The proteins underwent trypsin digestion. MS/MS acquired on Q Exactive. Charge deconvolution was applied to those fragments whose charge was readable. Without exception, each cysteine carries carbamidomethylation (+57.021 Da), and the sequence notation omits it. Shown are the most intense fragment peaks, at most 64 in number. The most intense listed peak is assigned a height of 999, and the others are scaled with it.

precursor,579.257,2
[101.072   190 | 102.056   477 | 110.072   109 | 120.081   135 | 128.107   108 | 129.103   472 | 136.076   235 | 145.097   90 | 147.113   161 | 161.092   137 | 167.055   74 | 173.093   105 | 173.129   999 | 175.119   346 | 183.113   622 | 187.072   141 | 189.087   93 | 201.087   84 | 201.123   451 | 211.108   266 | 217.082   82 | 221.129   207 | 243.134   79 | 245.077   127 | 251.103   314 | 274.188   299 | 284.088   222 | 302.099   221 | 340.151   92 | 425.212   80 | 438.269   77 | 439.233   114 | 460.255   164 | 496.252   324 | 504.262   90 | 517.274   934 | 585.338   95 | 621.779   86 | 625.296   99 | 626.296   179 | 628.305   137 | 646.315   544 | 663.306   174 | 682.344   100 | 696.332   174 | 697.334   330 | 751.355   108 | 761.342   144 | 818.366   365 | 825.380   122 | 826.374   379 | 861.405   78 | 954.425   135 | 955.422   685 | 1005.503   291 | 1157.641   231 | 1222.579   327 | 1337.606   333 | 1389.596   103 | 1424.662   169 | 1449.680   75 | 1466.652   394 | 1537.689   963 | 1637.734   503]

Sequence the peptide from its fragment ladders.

The neutral mass is 1156.499 Da for the 2+ precursor at m/z 579.257.

y ladder, starting at 19.018 for water plus a proton, read from the C-terminus:
y1 175.119: +156.101 = R
y2 274.188: +99.069 = V
y ion 460.255: +186.067 = possibly W, or A + D, or E + G (order not shown)
y ion 517.274: +57.019 = G
y ion 646.315: +129.041 = E
y ion 761.342: +115.027 = D
y ion 818.366: +57.024 = G
Delta mass, final y ion to intact peptide (MH+): 339.14 = a gap of unknown composition

Here is the b series, read from the N-terminus and starting from a proton (1.007):
b ion 211.108: +210.101 = a gap of unknown composition
b ion 340.151: +129.043 = E

Sequence with mass gaps: [210.101]EGDEG[186.067]VR.

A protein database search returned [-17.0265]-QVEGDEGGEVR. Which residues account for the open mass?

The gap of 210.101 is [-17.0265]-QV, calculated 210.100.
The gap of 186.067 is GE, calculated 186.064.
Calculated mass 1156.500 Da; observed 1156.499 Da.

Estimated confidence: secure
Fragment ions:
- 175.119: y1
- 274.188: y2
- 460.255: y4
- 517.274: y5
- 646.315: y6
- 761.342: y7
- 818.366: y8
- 211.108: b2
- 340.151: b3
- 628.305: y6-H2O
- 183.113: a2
- 284.088: int. EGD-H2O
- 302.099: int. EGD
- 101.072: immonium Q
- 102.056: immonium E